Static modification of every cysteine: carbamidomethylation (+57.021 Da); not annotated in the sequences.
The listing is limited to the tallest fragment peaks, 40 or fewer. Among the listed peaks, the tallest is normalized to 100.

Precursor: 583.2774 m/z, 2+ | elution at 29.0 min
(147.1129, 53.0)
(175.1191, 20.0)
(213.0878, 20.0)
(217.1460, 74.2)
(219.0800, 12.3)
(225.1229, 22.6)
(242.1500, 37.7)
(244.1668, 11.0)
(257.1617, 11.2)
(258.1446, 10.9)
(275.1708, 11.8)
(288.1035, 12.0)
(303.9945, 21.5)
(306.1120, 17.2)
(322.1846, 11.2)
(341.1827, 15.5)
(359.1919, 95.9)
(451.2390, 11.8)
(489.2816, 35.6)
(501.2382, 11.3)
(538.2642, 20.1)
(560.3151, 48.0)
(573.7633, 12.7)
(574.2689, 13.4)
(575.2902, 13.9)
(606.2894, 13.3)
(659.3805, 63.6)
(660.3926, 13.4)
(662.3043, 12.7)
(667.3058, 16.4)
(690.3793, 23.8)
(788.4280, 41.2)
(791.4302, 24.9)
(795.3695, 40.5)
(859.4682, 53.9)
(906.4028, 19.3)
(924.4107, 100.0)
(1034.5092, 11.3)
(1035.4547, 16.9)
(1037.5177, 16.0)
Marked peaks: y1+ +R 175.1191; y2+ +F 322.1846; y3+ +E 451.2390; y4+ +S 538.2642; y5+ +E 667.3058; y6+ +Q 795.3695; y7+ +E 924.4107; b2+ +LQ 242.1500; y7-H2O+ 906.4028; y8-NH3+ 1035.4547; b2-NH3+ 225.1229; parent-H2O++ 574.2689
Call: LQEQESEFR
Confidence: 99%
Close rivals: -
Modified residues: none | Theoretical neutral mass: 1164.5411 Da | Matched intensity: 30% | Protein: Ciliary rootlet coiled-coil, rootletin (CROCC, E1BBS9) | Location: 1328-1336 | Organism: Bos taurus | Residues the ladder does not order: L1-Q2

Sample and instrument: The analysed material came from Bos taurus. Proteolysis: trypsin. The instrument in this experiment was Q Exactive; ions were fragmented by HCD.